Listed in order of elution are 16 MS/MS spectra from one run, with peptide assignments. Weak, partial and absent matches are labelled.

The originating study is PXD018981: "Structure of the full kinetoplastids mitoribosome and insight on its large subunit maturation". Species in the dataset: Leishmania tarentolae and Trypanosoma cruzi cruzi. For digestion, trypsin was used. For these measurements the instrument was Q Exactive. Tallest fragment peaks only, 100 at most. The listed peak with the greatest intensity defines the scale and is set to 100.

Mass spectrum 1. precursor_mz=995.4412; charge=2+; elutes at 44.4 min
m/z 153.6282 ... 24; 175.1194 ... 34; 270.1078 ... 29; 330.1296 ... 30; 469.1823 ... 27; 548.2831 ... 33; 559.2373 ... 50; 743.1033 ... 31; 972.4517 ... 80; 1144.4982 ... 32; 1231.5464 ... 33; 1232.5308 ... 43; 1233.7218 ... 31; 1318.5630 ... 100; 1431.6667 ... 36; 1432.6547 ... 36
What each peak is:
y1 175.1194
y5 548.2831
y9 972.4517
y11 1144.4982
y12 1231.5464
y13 1318.5630
y14 1431.6667
b6 559.2373
b3-H2O 270.1078
int. EEA 330.1296
Leading candidate: GTEEAALSSGN(+0.98)HESASAQSR (prob. 90%)
Share of listed intensity explained: 70%
Bond coverage: 7 of 19
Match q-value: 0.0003
Organism: Leishmania tarentolae
Precursor neutral mass: 1988.868 Da
Residues whose order the peaks leave open: G1-A6, G10-N11, H12-A15, S16-S19

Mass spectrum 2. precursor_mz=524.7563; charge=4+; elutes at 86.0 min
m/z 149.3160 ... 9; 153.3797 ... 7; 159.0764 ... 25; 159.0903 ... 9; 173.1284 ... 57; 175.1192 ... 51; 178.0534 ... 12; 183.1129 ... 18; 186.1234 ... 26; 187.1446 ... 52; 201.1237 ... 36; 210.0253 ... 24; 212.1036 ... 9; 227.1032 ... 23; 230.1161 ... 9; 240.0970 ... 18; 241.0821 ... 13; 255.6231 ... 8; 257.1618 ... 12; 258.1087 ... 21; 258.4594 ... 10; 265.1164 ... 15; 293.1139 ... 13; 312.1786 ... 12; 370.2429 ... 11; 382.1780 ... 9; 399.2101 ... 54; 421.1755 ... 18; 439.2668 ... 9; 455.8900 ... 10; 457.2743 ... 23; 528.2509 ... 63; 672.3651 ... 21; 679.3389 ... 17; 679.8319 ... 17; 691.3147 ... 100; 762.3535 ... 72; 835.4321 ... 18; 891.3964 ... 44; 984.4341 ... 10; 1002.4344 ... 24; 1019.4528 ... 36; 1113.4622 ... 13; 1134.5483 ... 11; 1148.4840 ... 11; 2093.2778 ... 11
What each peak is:
y1 175.1192
y2 312.1786
y3 399.2101
y4 528.2509
y5 691.3147
y6 762.3535
y7 891.3964
y8 1019.4528
y9 1148.4840
b2 201.1237
b5 457.2743
y3-NH3 382.1780
y4-H2O++ 255.6231
y8-NH3 1002.4344
b2-H2O 183.1129
b5-H2O 439.2668
a2 173.1284
int. SA 159.0764
int. GK 186.1234
int. EQ-H2O 240.0970
int. AGK 257.1618
int. EQ 258.1087
int. YE-CO 265.1164
int. YE 293.1139
int. AGKL 370.2429
int. QYE 421.1755
Leading candidate: LSAGKLSQYEQEAYESHR (prob. 99%)
Share of listed intensity explained: 72%
Bond coverage: 11 of 17
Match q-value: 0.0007
Organism: Leishmania tarentolae
Precursor neutral mass: 2094.996 Da
Residues whose order the peaks leave open: L1-S2, A3-K5, L6-Y9

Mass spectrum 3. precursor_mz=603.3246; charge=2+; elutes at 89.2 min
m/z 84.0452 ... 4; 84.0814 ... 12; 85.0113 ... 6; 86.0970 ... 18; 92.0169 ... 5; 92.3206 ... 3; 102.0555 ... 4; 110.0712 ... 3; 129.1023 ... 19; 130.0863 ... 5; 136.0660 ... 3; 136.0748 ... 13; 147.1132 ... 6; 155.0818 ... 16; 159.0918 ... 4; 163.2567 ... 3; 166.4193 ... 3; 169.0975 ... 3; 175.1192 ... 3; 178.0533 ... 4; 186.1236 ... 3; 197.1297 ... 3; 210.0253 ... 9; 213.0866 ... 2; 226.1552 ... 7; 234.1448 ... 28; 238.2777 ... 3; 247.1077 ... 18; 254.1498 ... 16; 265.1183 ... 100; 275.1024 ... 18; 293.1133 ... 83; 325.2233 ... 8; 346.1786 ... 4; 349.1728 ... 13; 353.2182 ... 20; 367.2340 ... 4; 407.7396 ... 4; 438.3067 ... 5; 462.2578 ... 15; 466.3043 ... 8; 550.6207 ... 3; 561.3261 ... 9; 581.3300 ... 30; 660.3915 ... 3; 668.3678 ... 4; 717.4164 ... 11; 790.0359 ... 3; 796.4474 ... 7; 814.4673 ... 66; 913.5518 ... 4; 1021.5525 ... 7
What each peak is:
y1 147.1132
y2 234.1448
y3 349.1728
y4 462.2578
y5 561.3261
y6 660.3915
y7 717.4164
y8 814.4673
y8++ 407.7396
y9 913.5518
b2 293.1133
y1-H2O 129.1023
y1-NH3 130.0863
y8-H2O 796.4474
b2-H2O 275.1024
a1 102.0555
a2 265.1183
int. PG 155.0818
int. VP 197.1297
int. VPG 254.1498
int. VPGV 353.2182
int. PGVVL 466.3043
int. PGVVLN(+0.98) 581.3300
Imm-E-H2O 84.0452
Imm-K-NH3 84.0814
Imm-L/I 86.0970
Imm-Y 136.0748
Leading candidate: EYVPGVVLN(+0.98)SK (prob. 99%)
Share of listed intensity explained: 82%
Bond coverage: 9 of 10
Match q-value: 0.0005
Organism: Leishmania tarentolae
Precursor neutral mass: 1204.635 Da
Residues whose order the peaks leave open: E1-Y2

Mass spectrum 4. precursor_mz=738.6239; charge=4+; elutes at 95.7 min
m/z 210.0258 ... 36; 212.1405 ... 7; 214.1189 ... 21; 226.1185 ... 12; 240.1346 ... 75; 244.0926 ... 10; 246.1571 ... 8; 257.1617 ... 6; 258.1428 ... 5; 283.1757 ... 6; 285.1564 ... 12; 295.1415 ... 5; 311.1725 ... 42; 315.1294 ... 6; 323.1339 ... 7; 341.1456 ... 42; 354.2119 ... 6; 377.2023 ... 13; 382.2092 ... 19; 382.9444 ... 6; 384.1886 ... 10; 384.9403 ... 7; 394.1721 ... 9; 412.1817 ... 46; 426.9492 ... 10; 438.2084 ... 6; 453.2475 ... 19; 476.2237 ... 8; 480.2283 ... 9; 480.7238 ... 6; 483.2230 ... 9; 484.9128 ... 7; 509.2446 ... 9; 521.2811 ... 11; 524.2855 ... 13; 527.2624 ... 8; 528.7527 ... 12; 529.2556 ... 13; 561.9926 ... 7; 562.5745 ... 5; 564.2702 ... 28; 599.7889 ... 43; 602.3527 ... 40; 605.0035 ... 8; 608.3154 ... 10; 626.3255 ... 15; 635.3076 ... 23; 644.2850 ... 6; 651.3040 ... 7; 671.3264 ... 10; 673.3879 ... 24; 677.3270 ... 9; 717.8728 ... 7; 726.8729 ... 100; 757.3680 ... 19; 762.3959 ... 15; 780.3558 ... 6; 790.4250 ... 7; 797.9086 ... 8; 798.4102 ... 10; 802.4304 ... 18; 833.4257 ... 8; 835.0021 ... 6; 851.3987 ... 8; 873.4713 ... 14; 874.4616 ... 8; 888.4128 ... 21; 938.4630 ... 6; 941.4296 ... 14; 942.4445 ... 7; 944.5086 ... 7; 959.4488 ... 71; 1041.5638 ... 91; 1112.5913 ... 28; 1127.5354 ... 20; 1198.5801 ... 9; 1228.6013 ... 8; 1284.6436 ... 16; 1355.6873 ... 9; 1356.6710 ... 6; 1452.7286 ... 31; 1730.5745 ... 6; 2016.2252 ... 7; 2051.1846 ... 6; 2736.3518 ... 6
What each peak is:
y3 377.2023
y5 602.3527
y6 673.3879
y7 802.4304
y8 873.4713
y9 944.5086
y10 1041.5638
y10++ 521.2811
y11 1112.5913
y13 1284.6436
y14 1355.6873
y15 1452.7286
y15++ 726.8729
y15+++ 484.9128
y16++ 762.3959
y17++ 797.9086
y18++ 833.4257
b4 285.1564
b8 527.2624
b9 626.3255
b10 757.3680
b11 888.4128
b12 959.4488
y2-H2O 258.1428
y15-H2O++ 717.8728
b7-H2O 438.2084
b8-H2O 509.2446
b9-H2O 608.3154
b12-H2O 941.4296
a4 257.1617
int. AAA 214.1189
int. PAG 226.1185
int. AAP 240.1346
int. AGD 244.0926
int. AAAP 311.1725
int. AGDA 315.1294
int. PAGD 341.1456
int. PAGDA 412.1817
y17++ M+1 798.4102
Leading candidate: GLGGGGGAVMMAP(+15.99)AAAAAAPAGDAPAAEAPKTEK isolated at M+1 (prob. 75%) / GLGGGGGAVMM(+15.99)APAAAAAAPAGDAPAAEAPKTEK isolated at M+1 (prob. 10%)
Organism: Leishmania tarentolae
Precursor neutral mass: 2950.466 Da (M+1 peak)

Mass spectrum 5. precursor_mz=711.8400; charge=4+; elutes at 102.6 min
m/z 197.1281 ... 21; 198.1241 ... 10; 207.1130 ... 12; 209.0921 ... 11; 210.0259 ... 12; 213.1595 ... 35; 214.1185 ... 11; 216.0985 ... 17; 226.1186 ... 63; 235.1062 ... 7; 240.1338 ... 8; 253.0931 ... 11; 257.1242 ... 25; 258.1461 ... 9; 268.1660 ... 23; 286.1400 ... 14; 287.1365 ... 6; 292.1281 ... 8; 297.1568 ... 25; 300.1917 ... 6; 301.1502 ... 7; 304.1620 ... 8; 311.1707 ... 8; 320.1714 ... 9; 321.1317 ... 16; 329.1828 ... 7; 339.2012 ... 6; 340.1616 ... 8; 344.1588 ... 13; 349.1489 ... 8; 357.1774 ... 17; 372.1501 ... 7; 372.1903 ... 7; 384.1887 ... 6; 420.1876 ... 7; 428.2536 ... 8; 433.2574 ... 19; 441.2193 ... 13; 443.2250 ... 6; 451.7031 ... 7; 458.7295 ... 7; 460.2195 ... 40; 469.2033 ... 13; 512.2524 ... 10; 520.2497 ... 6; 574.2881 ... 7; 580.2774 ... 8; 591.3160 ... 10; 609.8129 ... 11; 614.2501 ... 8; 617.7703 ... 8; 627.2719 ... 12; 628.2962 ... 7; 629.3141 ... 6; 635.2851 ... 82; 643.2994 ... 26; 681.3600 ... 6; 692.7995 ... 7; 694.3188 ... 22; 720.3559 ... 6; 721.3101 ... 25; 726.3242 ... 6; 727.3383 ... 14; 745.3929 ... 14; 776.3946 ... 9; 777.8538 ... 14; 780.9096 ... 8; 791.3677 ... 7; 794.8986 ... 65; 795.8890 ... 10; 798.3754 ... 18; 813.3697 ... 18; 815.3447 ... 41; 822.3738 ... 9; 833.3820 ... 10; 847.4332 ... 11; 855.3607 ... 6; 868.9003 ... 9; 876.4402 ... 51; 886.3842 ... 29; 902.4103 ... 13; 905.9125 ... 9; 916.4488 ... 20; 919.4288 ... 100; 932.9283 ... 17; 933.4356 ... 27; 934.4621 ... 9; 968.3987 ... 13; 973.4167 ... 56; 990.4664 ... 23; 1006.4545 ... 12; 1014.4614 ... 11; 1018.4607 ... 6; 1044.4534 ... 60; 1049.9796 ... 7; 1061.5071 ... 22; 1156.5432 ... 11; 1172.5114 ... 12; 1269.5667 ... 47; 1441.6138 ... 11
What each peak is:
y2 304.1620
y3 441.2193
y4 512.2524
y5 643.2994
y7 815.3447
y8 886.3842
y9 973.4167
y10 1044.4534
y11 1172.5114
y12 1269.5667
y12++ 635.2851
y13++ 692.7995
y14 1441.6138
y14++ 721.3101
y15++ 777.8538
y16++ 813.3697
y18++ 905.9125
b2 213.1595
b3 300.1917
b4 428.2536
b5 591.3160
b7 776.3946
b8 847.4332
b9 934.4621
y2-NH3 287.1365
b5-NH3 574.2881
b9-H2O 916.4488
int. SAG 216.0985
int. ASV-H2O 240.1338
int. GQA 257.1242
int. ASV 258.1461
int. LGD 286.1400
int. PQA 297.1568
int. SVN 301.1502
int. GQAS 344.1588
int. QYG 349.1489
int. ALGD 357.1774
int. ASVN 372.1903
int. PQAS 384.1887
int. YGQA 420.1876
Leading candidate: LVSQYGQASVNAALGDPQASAGDMAHER isolated at M+1 (prob. 99%)
Share of listed intensity explained: 45%
Bond coverage: 22 of 27
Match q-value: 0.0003
Organism: Leishmania tarentolae
Precursor neutral mass: 2843.331 Da (M+1 peak)
Residues whose order the peaks leave open: L1-V2, G6-Q7, N11-A12, G22-D23, E27-R28

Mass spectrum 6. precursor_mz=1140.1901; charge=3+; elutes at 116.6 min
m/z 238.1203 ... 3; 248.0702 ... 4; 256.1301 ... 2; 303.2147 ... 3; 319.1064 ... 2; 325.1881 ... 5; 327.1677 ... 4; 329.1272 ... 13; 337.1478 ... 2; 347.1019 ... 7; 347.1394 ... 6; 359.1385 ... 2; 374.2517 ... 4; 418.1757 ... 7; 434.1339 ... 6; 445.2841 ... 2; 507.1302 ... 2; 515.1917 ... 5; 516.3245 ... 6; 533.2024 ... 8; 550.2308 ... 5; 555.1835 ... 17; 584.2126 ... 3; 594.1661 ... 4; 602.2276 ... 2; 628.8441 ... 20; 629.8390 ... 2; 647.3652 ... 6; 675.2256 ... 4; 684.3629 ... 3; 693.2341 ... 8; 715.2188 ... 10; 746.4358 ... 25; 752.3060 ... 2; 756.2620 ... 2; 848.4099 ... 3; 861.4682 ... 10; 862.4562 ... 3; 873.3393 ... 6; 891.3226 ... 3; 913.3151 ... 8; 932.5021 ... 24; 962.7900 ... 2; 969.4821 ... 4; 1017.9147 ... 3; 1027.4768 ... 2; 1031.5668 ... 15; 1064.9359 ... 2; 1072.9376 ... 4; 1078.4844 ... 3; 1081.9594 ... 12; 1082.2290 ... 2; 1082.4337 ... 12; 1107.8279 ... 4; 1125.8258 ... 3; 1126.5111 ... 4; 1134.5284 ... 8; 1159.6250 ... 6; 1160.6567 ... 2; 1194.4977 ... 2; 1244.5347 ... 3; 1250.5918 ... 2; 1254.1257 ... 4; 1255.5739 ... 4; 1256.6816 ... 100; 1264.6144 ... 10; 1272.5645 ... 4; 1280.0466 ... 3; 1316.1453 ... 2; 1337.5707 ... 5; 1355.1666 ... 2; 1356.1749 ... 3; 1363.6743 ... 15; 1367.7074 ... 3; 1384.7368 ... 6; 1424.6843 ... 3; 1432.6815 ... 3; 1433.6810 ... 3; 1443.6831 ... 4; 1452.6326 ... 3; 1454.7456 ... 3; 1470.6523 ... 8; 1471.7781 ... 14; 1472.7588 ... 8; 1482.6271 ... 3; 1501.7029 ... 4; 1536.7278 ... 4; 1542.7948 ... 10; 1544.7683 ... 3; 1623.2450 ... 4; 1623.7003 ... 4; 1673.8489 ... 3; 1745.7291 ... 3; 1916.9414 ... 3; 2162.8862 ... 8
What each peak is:
y2 303.2147
y3 374.2517
y4 445.2841
y5 516.3245
y6 647.3652
y7 746.4358
y8 861.4682
y9 932.5021
y10 1031.5668
y11 1159.6250
y12 1256.6816
y12++ 628.8441
y13 1384.7368
y14 1471.7781
y15 1542.7948
y16 1673.8489
y18++ 969.4821
y23++ 1264.6144
y25++ 1363.6743
y26++ 1443.6831
y28++ 1536.7278
b3 347.1394
b4 418.1757
b5 533.2024
b6 693.2341
b15 1745.7291
b18++ 1017.9147
b19 2162.8862
b21++ 1194.4977
y13-NH3 1367.7074
y13-NH3++ 684.3629
y14-NH3 1454.7456
y25-NH3++ 1355.1666
b3-H2O 329.1272
b5-H2O 515.1917
b6-H2O 675.2256
b19-H2O++ 1072.9376
int. SC(+57.02) 248.0702
int. SC(+57.02)A 319.1064
int. PQV 325.1881
int. C(+57.02)AD 347.1019
int. C(+57.02)PT 359.1385
int. SC(+57.02)AD 434.1339
int. C(+57.02)ADC(+57.02) 507.1302
Leading candidate: VSC(+57.02)ADC(+57.02)PTPYSKDIEMASQPQVADVMAAAKR and a sodium ion in place of a proton (+21.982 Da), position not fixed by the fragments (prob. 90%)
Organism: Leishmania tarentolae
Precursor neutral mass: 3417.548 Da

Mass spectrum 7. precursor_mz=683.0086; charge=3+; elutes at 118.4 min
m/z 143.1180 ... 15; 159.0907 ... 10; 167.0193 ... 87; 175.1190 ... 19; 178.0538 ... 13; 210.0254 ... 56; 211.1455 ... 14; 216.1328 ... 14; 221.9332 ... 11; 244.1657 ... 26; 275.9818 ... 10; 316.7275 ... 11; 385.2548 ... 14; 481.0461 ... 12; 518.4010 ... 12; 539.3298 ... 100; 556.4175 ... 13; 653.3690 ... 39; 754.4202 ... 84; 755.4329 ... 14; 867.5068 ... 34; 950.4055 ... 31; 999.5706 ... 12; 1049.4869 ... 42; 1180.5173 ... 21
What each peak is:
y1 175.1190
y3 385.2548
y5 539.3298
y6 653.3690
y7 754.4202
y8 867.5068
b8 950.4055
b9 1049.4869
b10 1180.5173
int. PL 211.1455
Leading candidate: ATN(+0.98)EKEFEVMITNPGPLR (prob. 80%)
Precursor neutral mass: 2046.004 Da

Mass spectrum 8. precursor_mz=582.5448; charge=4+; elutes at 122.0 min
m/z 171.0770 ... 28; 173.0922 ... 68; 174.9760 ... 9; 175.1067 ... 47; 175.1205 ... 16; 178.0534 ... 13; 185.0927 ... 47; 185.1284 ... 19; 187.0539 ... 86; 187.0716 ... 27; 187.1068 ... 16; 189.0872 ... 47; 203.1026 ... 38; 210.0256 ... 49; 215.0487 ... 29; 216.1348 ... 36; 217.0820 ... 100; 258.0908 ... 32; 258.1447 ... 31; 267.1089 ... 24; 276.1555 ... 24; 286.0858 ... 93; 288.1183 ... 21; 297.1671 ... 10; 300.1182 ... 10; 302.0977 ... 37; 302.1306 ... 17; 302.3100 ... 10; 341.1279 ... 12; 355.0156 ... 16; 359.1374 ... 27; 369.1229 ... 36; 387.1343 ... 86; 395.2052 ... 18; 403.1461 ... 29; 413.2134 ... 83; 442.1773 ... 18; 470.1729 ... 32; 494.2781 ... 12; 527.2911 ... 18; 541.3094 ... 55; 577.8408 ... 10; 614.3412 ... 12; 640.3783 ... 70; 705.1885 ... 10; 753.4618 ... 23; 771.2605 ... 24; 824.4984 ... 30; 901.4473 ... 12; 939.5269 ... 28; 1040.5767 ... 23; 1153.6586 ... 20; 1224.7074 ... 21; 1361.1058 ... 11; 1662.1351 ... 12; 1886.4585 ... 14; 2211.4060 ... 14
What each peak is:
y2 276.1555
y3 413.2134
y4 541.3094
y5 640.3783
y6 753.4618
y7 824.4984
y8 939.5269
y9 1040.5767
y10 1153.6586
b2 215.0487
b3 286.0858
b4 387.1343
y2-H2O 258.1447
y3-H2O 395.2052
b4-H2O 369.1229
b5-H2O 470.1729
b8-H2O 771.2605
a2 187.0539
a3 258.0908
a4 359.1374
int. AT 173.0922
int. TT-CO 175.1067
int. TT-H2O 185.0927
int. AL 185.1284
int. DA 187.0716
int. VS 187.1068
int. TD-CO 189.0872
int. TT 203.1026
int. SK 216.1348
int. TD 217.0820
int. HE 267.1089
int. TDA 288.1183
int. DAD 302.0977
int. TDAD 403.1461
Leading candidate: C(+39.99)AATTDADVSKALTDALVKHEK (prob. 75%)
Precursor neutral mass: 2326.150 Da

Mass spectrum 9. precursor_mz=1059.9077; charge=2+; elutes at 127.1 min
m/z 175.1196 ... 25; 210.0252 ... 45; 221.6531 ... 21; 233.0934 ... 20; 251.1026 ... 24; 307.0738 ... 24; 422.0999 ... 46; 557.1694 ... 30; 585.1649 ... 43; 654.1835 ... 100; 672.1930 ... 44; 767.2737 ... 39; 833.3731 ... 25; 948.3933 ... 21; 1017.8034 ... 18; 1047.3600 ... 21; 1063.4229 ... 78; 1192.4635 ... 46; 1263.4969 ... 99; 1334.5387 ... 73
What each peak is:
y1 175.1196
y7 833.3731
y8 948.3933
y9 1063.4229
y10 1192.4635
y11 1263.4969
y12 1334.5387
b2 307.0738
b3 422.0999
b4 585.1649
b5 672.1930
b5-H2O 654.1835
b6-H2O 767.2737
a4 557.1694
int. YS-H2O 233.0934
int. YS 251.1026
Leading candidate: C(+39.99)YDYSLAAEDDEGDEVER (prob. 75%)
Precursor neutral mass: 2117.801 Da

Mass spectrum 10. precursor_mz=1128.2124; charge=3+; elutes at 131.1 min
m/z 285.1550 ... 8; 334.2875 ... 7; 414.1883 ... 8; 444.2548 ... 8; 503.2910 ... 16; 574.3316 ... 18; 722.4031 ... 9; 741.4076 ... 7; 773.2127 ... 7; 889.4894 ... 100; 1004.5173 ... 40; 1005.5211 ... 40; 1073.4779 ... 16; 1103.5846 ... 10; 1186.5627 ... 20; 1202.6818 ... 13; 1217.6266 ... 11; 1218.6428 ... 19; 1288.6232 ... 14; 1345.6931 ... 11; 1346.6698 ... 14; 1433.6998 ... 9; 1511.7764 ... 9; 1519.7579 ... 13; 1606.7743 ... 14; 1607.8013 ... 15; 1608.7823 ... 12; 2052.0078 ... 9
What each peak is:
y4 503.2910
y5 574.3316
y8 889.4894
y9 1004.5173
y10 1103.5846
y11 1217.6266
y13 1345.6931
y15 1519.7579
y16 1606.7743
b10 1073.4779
b11 1186.5627
int. ANV 285.1550
y9 M+1 1005.5211
Leading candidate: SLFPHSDMSALTESGGGVSSSGANVDPAFASQLR isolated at M+3 (prob. 90%)
Share of listed intensity explained: 66%
Bond coverage: 11 of 33
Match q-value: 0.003
Organism: Leishmania tarentolae
Precursor neutral mass: 3381.615 Da (M+3 peak)
Residues whose order the peaks leave open: S1-A10, T12-V18, G22-A23, P27-F29, S31-R34

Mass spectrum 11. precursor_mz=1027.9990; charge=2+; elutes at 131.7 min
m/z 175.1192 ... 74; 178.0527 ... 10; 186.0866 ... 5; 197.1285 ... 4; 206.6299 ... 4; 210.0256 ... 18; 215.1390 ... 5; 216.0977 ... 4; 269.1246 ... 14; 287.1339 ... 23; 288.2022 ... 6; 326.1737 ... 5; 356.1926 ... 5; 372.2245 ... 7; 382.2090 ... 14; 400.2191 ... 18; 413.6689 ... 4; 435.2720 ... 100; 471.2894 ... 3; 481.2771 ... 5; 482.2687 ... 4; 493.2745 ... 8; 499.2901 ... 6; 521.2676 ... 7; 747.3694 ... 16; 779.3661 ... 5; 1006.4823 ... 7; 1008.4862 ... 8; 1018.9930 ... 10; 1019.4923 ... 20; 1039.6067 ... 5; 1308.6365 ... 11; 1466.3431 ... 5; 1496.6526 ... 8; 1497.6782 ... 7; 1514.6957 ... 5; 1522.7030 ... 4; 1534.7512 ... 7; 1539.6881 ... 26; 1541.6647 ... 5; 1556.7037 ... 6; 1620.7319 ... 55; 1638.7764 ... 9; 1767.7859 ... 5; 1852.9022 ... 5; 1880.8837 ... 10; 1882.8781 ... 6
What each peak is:
y1 175.1192
y2 288.2022
y3 435.2720
y8 1008.4862
y11 1308.6365
y13 1556.7037
b2 186.0866
b3 287.1339
b4 400.2191
b5 499.2901
b7 747.3694
b15 1620.7319
b16 1767.7859
b17 1880.8837
y13-NH3 1539.6881
y14-NH3 1638.7764
y16-NH3 1852.9022
b3-H2O 269.1246
b4-H2O 382.2090
b5-H2O 481.2771
b5-NH3 482.2687
a4 372.2245
a5 471.2894
parent-H2O++ 1018.9930
parent-NH3++ 1019.4923
int. VP 197.1285
int. TL 215.1390
int. NT 216.0977
Leading candidate: ANTLVPEVNSSWQGDFIR with a sodium ion in place of a proton (+21.982 Da) (unlocalised) (prob. 90%)
Organism: Leishmania tarentolae
Precursor neutral mass: 2053.983 Da

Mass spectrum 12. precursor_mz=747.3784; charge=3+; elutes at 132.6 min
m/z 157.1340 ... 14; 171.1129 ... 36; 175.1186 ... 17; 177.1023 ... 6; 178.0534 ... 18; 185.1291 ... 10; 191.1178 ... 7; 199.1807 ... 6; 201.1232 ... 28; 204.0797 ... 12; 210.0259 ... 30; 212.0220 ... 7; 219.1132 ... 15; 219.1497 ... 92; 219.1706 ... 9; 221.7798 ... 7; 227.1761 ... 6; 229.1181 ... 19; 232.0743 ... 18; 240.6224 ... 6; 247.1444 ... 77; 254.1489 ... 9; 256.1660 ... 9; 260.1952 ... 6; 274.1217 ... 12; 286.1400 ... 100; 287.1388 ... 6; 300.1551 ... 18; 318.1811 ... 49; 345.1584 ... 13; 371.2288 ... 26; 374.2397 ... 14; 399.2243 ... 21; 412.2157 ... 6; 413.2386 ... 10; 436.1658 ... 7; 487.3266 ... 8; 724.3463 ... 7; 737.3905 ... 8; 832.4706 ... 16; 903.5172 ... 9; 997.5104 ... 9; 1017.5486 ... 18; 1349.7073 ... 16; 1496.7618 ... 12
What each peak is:
y2 260.1952
y3 374.2397
y4 487.3266
y7 832.4706
y8 903.5172
y9 1017.5486
y12 1349.7073
y13 1496.7618
b2 171.1129
b3 286.1400
b4 399.2243
a4 371.2288
int. ADI 300.1551
int. LC(+57.02)A 345.1584
int. ADIL 413.2386
int. C(+57.02)AFG 436.1658
Leading candidate: VADILC(+57.02)AFGFQNAGC(+57.02)KINLK isolated at M+1 (prob. 70%) / VADILC(+57.02)AFGFQ(+0.98)NAGC(+57.02)KINLK (prob. 20%)
Organism: Leishmania tarentolae
Precursor neutral mass: 2239.113 Da (M+1 peak)

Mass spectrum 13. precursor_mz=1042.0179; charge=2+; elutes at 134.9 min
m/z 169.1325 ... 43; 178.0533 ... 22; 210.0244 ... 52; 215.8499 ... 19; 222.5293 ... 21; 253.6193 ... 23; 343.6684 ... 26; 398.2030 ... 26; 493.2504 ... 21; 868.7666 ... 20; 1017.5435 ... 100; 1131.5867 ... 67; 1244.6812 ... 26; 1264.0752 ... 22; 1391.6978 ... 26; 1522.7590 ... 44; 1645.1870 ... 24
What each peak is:
y4 493.2504
y9 1017.5435
y10 1131.5867
y11 1244.6812
y13 1522.7590
b4 398.2030
a2 169.1325
Leading candidate: PVNSYDYLNPTNLVNFGR (prob. 90%)
Share of listed intensity explained: 56%
Bond coverage: 6 of 17
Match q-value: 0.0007
Organism: Leishmania tarentolae
Precursor neutral mass: 2082.021 Da
Residues whose order the peaks leave open: P1-S4, D6-Y7, P10-V14, N15-R18

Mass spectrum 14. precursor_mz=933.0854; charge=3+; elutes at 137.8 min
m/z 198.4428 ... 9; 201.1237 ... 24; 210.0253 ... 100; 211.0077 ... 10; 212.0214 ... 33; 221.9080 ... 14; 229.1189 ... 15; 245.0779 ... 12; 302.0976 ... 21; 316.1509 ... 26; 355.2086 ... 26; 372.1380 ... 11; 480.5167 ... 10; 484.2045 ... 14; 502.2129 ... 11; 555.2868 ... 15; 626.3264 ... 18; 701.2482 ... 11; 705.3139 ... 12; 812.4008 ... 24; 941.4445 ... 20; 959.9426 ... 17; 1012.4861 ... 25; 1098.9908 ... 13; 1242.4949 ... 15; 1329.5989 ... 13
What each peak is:
y3 355.2086
y5 555.2868
y6 626.3264
y7 812.4008
y8 941.4445
y9 1012.4861
y12 1329.5989
y17++ 959.9426
y19++ 1098.9908
b2 201.1237
b3 316.1509
b5 502.2129
b11 1242.4949
b5-H2O 484.2045
int. ID 229.1189
int. DE 245.0779
int. DEG 302.0976
Leading candidate: SIDEGVYDPEDLLDTTAEWAAEHAK + a sodium ion in place of a proton (+21.982 Da) (site open) (prob. 90%)
Organism: Leishmania tarentolae
Precursor neutral mass: 2796.234 Da

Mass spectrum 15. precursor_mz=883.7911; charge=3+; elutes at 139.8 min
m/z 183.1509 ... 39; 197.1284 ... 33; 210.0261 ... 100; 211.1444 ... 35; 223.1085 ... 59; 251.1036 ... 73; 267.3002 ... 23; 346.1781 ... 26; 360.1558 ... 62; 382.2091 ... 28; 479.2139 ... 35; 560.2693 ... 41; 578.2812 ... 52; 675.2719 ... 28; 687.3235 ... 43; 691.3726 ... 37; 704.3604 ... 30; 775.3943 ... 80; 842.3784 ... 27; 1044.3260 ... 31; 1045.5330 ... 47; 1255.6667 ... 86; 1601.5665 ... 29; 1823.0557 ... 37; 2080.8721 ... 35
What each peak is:
y7 704.3604
y8 775.3943
y11 1045.5330
y13 1255.6667
b2 251.1036
b4 479.2139
b5 578.2812
b6 691.3726
y7-NH3 687.3235
b3-H2O 346.1781
b5-H2O 560.2693
a2 223.1085
int. LP-CO 183.1509
int. PV 197.1284
int. LP 211.1444
int. PFD 360.1558
int. PIGN 382.2091
Leading candidate: SYLDVLPFDPVM(+15.99)PIGNVADAAQATK isolated at M+1 (prob. 90%)
Share of listed intensity explained: 72%
Bond coverage: 8 of 24
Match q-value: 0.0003
Organism: Leishmania tarentolae
Precursor neutral mass: 2648.351 Da (M+1 peak)
Residues whose order the peaks leave open: S1-Y2, L3-D4, P7-M12, P13-I14, G15-V17, D19-K25

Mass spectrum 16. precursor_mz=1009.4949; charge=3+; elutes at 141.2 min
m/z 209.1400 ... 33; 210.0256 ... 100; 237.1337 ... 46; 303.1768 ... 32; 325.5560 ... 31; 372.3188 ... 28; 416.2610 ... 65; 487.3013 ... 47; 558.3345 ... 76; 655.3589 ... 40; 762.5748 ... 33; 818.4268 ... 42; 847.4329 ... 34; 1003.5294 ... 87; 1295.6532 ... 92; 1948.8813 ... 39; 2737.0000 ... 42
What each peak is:
y2 303.1768
y3 416.2610
y4 487.3013
y5 558.3345
y9 1003.5294
y11 1295.6532
b2 237.1337
b6 655.3589
b7 818.4268
a2 209.1400
Leading candidate: HVAVTFYGDGAANQGQIYESMNIAALQR isolated at M+2 (prob. 90%)
Share of listed intensity explained: 65%
Bond coverage: 9 of 27
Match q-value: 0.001
Organism: Leishmania tarentolae
Precursor neutral mass: 3025.463 Da (M+2 peak)
Residues whose order the peaks leave open: H1-V2, A3-F6, G8-I17, Y18-E19, S20-I23, Q27-R28